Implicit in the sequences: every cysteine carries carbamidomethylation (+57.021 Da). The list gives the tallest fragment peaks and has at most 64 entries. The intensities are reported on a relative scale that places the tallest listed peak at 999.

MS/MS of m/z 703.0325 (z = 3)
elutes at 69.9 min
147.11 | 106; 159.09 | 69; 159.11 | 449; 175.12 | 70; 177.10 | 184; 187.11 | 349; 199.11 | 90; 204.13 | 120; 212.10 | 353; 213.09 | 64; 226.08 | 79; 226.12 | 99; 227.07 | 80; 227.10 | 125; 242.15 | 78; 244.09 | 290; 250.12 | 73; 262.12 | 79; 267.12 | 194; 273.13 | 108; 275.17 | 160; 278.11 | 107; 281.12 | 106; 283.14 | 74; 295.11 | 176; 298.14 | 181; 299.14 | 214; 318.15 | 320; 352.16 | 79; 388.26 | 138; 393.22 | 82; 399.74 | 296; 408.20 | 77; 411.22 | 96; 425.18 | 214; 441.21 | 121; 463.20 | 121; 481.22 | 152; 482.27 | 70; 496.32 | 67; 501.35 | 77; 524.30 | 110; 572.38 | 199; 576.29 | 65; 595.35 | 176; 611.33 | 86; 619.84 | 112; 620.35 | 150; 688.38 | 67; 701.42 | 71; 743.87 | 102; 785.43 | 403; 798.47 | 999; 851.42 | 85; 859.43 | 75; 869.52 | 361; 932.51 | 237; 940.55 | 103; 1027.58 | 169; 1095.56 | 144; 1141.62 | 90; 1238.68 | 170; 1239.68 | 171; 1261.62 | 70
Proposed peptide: SVMYIAGFPNSAAPEALLAGK (confidence 99%)
Molecular formula: C96H151N23O28S
Error: -3.0 ppm
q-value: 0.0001
Fragment ions: 147.11 [y1], 159.11 [a2], 187.11 [b2], 199.11 [int(PE-CO)], 204.13 [y2], 212.10 [int(PN)], 227.10 [int(PE)], 242.15 [int(IAG)], 267.12 [int(MY-CO)], 275.17 [y3], 281.12 [int(PNS-H2O)], 295.11 [int(MY)], 298.14 [int(APE)], 299.14 [int(PNS)], 318.15 [b3], 388.26 [y4], 399.74 [y8(2+)], 408.20 [int(MYI)], 411.22 [int(PEAL)], 441.21 [int(PNSAA)], 463.20 [b4-H2O], 481.22 [b4], 501.35 [y5], 572.38 [y6], 576.29 [b5-H2O], 595.35 [int(PEALLA)], 611.33 [y13-NH3(2+)], 619.84 [y13(2+)], 620.35 [y13(2+) iso1], 701.42 [y7], 798.47 [y8], 851.42 [b8-H2O], 869.52 [y9], 940.55 [y10], 1027.58 [y11], 1141.62 [y12], 1238.68 [y13]

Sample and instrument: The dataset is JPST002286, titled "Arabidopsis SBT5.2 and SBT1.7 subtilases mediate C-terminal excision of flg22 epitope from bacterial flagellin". Apoplastic fluid or o-chlorophenol-extracted culture medium proteins (or gel pieces) reduced with TCEP, alkylated, Lys-C/trypsin digested, C18 desalted; flagellin digests extracted without trypsin. Nano-LC C18, Q Exactive DDA, HCD top10. Recorded for this sample: organism: Arabidopsis thaliana; strain: Columbia; material: submerged culture medium; genotype: wild type; medium: B5 liquid medium with 1% sucrose; extract: Lys-C/trypsin digest. Proteins were subjected to digestion with trypsin. MS/MS on Q Exactive, fragmentation by HCD.